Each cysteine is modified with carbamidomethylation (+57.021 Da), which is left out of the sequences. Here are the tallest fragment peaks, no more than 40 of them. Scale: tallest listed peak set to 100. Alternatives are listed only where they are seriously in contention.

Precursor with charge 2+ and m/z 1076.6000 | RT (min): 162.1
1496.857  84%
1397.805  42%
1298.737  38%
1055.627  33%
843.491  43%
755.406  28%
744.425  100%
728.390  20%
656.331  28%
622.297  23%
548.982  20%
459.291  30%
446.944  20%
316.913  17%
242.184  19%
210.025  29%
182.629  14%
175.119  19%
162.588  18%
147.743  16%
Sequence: GGQSVQVVVNELVVGDIAQIK
ID confidence: 90%
Modifications: none | Molecular formula: C94H162N26O31 | Theoretical neutral mass: 2151.1899 Da | Error: -2.1 ppm | Explained intensity: 69% | Source protein: Calcium-transporting ATPase (mca-3, O76832) | Precursor neutral mass: 2151.185 Da
Annotation: y(4) = 459.29, y(7) = 744.43, y(8) = 843.49, y(10) = 1055.63, y(12) = 1298.74, y(13) = 1397.81, y(14) = 1496.86, b(7) = 656.33, b(8) = 755.41, y(2)-H2O = 242.18

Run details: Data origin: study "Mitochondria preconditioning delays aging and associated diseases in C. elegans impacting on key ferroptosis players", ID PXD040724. Sample source (organism): Caenorhabditis elegans. The sample: material: whole worms; extract: tryptic digest of worm lysate. The digesting enzyme was trypsin. Tandem mass spectra were obtained on Q Exactive.